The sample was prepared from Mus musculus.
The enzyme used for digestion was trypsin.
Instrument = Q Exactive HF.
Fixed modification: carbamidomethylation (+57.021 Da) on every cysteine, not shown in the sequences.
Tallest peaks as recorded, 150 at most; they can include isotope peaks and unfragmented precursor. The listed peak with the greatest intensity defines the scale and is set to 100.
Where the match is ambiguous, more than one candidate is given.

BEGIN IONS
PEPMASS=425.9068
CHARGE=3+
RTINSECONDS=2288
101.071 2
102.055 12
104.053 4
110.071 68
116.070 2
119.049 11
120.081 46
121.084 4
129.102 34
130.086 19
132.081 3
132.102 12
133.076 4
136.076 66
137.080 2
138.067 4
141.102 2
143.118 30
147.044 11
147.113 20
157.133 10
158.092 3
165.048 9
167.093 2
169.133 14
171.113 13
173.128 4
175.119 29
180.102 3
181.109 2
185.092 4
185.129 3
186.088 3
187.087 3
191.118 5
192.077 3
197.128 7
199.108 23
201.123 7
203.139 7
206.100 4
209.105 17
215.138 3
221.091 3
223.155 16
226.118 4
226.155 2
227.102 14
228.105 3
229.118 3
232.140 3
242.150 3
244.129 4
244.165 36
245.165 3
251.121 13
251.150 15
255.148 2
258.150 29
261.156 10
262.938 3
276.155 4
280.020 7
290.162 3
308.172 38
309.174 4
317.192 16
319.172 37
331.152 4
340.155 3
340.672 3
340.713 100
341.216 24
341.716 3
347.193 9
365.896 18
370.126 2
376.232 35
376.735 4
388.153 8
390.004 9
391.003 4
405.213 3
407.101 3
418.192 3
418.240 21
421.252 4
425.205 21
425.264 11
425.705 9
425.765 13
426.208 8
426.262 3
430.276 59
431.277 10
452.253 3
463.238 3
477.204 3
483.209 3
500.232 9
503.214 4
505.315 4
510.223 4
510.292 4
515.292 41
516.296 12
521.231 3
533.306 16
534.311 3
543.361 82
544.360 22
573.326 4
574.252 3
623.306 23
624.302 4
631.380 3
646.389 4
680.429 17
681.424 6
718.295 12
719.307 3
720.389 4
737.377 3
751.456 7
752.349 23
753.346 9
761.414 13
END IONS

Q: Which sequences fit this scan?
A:
#1 KYGLALDPVSGR (99%)

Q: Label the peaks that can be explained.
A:
175.119 → y1 +R
232.140 → y2 +G
319.172 → y3 +S
418.240 → y4 +V
515.292 → y5 +P
258.150 → y5++
533.306 → b5
646.389 → b6 +L
761.414 → b7 +D
158.092 → y1-NH3
505.315 → a5
136.076 → imm. Y
137.080 → imm. Y M+1
516.296 → y5 M+1
534.311 → b5 M+1

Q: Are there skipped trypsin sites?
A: 1 missed, following K1.

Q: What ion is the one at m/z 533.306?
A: m/z 533.306 represents b5, namely the first 5 residues (KYGLA), charge 1+.

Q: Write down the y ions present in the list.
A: y1, y2, y3, y4 and y5.